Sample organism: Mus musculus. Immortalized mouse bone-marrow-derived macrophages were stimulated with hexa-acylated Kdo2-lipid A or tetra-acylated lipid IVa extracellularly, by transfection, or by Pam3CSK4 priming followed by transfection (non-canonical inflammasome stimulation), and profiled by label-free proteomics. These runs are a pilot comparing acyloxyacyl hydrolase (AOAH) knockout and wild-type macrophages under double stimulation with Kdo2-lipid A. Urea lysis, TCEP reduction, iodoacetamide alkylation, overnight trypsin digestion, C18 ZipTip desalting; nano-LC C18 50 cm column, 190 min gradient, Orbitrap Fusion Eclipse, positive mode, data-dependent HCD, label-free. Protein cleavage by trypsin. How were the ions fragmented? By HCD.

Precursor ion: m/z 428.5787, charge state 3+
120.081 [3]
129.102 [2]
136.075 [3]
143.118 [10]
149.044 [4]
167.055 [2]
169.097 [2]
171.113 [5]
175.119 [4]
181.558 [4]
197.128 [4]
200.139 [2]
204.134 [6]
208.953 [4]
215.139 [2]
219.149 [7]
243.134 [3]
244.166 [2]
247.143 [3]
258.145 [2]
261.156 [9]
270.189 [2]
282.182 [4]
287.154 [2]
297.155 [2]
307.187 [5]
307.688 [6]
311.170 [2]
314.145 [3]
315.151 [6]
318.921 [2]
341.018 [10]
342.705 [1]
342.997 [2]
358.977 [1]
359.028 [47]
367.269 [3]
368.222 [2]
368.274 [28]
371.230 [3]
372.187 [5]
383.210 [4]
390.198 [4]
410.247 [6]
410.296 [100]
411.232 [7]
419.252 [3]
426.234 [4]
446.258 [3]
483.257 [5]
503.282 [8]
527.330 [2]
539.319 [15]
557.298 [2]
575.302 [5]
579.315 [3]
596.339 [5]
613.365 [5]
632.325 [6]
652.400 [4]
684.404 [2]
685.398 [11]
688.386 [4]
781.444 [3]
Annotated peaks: {"204.134": "y1 +K(+57.02)", "261.156": "y2 +G", "390.198": "y3 +E", "503.282": "y4 +L", "632.325": "y5 +E", "258.145": "b2 +KE", "426.234": "b4 +PA", "539.319": "b5 +L", "652.400": "b6 +L", "781.444": "b7 +E", "372.187": "y3-18", "169.097": "b3-18(2+)"}
Possible identities:
- KEPALLELEGK(+57.02) | weak
- KEPALLELE(+57.02)GK | very weak
Positional isomers that this scan does not fully resolve.
Observed mass: 1282.714 Da